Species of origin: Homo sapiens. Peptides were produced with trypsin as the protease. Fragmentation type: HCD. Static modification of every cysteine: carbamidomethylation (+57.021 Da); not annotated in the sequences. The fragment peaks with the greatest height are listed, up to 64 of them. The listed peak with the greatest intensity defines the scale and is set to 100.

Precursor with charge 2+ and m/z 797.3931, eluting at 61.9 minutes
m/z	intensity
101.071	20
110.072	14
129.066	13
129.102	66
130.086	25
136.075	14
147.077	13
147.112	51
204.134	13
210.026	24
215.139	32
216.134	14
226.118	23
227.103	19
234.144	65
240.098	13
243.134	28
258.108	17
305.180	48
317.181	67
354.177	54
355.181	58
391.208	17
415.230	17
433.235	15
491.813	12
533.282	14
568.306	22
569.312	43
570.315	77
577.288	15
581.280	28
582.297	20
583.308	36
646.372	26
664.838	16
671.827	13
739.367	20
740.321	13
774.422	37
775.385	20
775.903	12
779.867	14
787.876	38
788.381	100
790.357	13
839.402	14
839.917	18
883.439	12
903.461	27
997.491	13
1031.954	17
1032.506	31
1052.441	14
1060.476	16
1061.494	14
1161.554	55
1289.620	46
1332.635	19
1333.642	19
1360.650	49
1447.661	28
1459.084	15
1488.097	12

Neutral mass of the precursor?
The value is 1592.772 Da, the product of (m/z − 1.00728) and 2.

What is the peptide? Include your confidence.
SFRAALQEEEQASK
Conf.: very high

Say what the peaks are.
y1 (147.11); y2 (234.14); y3 (305.18); y4 (433.24); y9 (1061.49); b3 (391.21); b5 (533.28); b6 (646.37); b7 (774.42); b8 (903.46); b9 (1032.51); b10 (1161.55); b10(2+) (581.28); b11 (1289.62); b12 (1360.65); b13 (1447.66); y1-18 (129.10); y1-17 (130.09); y2-18 (216.13); y4-18 (415.23); b12-18(2+) (671.83); parent-18(2+) (788.38); int QE-18 (240.10); int QE (258.11); imm. Q (101.07)

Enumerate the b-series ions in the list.
b3, b5, b6, b7, b8, b9, b10, b11, b12 and b13.

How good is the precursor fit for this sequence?
The error is -4.9 ppm, given a calculated m/z of 797.3970.

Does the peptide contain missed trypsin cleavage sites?
The count is 1, after R3.

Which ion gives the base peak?
It is parent-18(2+) at m/z 788.381: the whole peptide after loss of water.